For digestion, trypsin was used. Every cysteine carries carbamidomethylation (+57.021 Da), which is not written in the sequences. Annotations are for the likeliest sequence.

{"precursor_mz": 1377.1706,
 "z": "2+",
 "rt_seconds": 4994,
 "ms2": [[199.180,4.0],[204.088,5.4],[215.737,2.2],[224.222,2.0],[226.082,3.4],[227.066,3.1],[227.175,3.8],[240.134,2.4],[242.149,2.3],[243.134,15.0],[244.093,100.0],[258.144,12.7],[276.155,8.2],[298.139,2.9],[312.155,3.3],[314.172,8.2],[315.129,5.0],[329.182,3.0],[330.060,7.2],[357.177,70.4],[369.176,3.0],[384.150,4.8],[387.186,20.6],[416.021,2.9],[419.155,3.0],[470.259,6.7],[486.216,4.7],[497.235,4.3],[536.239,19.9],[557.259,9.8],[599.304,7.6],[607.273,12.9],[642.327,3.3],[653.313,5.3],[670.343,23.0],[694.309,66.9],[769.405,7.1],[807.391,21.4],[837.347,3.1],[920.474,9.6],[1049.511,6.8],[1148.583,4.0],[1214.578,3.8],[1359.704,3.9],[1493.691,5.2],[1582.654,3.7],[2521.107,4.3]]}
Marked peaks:
199.18 → int. II-CO
226.08 → b2-H2O
227.07 → b2-NH3
227.18 → int. II
242.15 → int. QI
243.13 → int. IE
244.09 → b2
258.14 → y2-H2O
276.16 → y2
314.17 → int. IEA
329.18 → a3
357.18 → b3
387.19 → y3-H2O
470.26 → b4
536.24 → y4
599.30 → b5
607.27 → y5
653.31 → b6-NH3
670.34 → b6
694.31 → y6
769.41 → b7
807.39 → y7
920.47 → y8
1049.51 → y9
1148.58 → y10
Suggested sequence: DQIIEAVSAMSVM[+15.9949]DVVELISAMEEK [50%] or DQIIEAVSAM[+15.9949]SVMDVVELISAMEEK [50%]
Precursor neutral mass: 2752.327 Da